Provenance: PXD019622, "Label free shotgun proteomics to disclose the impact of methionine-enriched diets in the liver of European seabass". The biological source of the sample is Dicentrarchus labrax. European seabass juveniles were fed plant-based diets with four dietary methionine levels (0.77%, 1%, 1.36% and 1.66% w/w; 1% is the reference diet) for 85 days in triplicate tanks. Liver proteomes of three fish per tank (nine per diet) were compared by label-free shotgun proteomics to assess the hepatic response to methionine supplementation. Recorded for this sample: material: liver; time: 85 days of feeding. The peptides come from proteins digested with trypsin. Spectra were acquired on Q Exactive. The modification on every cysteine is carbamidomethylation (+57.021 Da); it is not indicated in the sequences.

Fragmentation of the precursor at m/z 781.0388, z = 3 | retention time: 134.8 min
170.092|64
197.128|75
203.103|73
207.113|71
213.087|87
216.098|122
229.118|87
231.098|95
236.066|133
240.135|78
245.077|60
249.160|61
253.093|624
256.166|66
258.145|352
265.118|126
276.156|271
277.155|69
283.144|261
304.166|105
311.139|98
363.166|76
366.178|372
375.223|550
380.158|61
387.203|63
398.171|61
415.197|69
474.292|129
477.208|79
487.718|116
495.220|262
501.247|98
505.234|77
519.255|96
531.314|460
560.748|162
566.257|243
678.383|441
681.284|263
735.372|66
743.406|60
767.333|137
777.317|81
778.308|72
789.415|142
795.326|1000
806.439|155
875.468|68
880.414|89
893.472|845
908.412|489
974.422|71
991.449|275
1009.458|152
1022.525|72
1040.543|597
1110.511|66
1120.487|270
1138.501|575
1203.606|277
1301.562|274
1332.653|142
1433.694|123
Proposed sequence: DHIEADNLTEYFSQFGVVEK
Confidence: 0.99
Molecular formula: C105H153N25O36 | Theoretical neutral mass: 2340.0910 Da | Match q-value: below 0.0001 | Protein: RRM domain-containing protein (A0A8C4DCL0) | Protein positions: 108-127 | Protein's organism: Dicentrarchus labrax
Labelled peaks:
170.092|64 <?>
197.128|75 <?>
203.103|73 <internal-TE-CO>
207.113|71 <?>
213.087|87 <internal-TE-H2O>
216.098|122 <internal-SQ>
229.118|87 <internal-VE>
231.098|95 <internal-TE>
236.066|133 <?>
240.135|78 <?>
245.077|60 <?>
249.160|61 <?>
253.093|624 <b2>
256.166|66 <internal-GVV>
258.145|352 <y2-H2O>
265.118|126 <?>
276.156|271 <y2>
277.155|69 <?>
283.144|261 <internal-YF-CO>
304.166|105 <internal-FGV>
311.139|98 <internal-YF>
363.166|76 <internal-FSQ>
366.178|372 <b3>
375.223|550 <y3>
380.158|61 <?>
387.203|63 <?>
398.171|61 <b7++>
415.197|69 <?>
474.292|129 <y4>
477.208|79 <b4-H2O>
487.718|116 <?>
495.220|262 <b4>
501.247|98 <?>
505.234|77 <b9++>
519.255|96 <?>
531.314|460 <y5>
560.748|162 <b10-H2O++>
566.257|243 <b5>
678.383|441 <y6>
681.284|263 <b6>
735.372|66 <?>
743.406|60 <?>
767.333|137 <a7>
777.317|81 <b7-H2O>
778.308|72 <b7-NH3>
789.415|142 <y7-NH3>
795.326|1000 <b7>
806.439|155 <y7>
875.468|68 <y8-H2O>
880.414|89 <a8>
893.472|845 <y8>
908.412|489 <b8>
974.422|71 <?>
991.449|275 <b9-H2O>
1009.458|152 <b9>
1022.525|72 <y9-H2O>
1040.543|597 <y9>
1110.511|66 <a10>
1120.487|270 <b10-H2O>
1138.501|575 <b10>
1203.606|277 <y10>
1301.562|274 <b11>
1332.653|142 <y11>
1433.694|123 <y12>